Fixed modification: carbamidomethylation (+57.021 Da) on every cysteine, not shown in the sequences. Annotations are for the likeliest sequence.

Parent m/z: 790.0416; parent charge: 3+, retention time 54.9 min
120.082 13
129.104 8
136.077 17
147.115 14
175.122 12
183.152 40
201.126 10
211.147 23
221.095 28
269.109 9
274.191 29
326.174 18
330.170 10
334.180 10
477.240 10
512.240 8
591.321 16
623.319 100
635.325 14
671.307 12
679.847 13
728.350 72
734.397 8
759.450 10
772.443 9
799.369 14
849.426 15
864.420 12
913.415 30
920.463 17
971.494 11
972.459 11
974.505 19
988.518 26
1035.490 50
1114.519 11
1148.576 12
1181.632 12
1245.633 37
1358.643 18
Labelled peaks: 147.115: y1, 864.420: y7, 1114.519: y9, 1358.643: y11, 728.350: y12 2+, 269.109: b2, 671.307: b6, 799.369: b8, 913.415: b9, 129.104: y1-H2O, 120.082: imm. F, 136.077: imm. Y
Ranked matches:
1. MHGTMLGANPPFSYWESDSIK, 90%
Modifications: none; Theoretical neutral mass: 2367.0664 Da; Precursor mass error: +15.4 ppm; Share of listed intensity explained: 28%; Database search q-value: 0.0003; Organism: Carnobacterium divergens; Residues the ladder does not order: M1-H2, G3-L6, G7-A8, P11-F12, S13-Y14, W15-I20
Likely co-fragmented peptide: YGLPIDADVVM[+15.9949]DVR/2 at m/z 789.91, with 175.122: y1, 221.095: b2, 274.191: y2, 334.180: b3, 635.325: y5, 734.397: y6, 849.426: y7, 920.463: y8, 1035.490: y9, 1148.576: y10, 1245.633: y11

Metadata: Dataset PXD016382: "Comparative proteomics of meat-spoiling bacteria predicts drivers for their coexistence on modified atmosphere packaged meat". Conditions of this sample: material: bacterial cells; medium: meat simulation medium; time: exponential growth phase. Protease for the digest: trypsin. The instrument in this experiment was Q Exactive HF-X; ions were fragmented by HCD.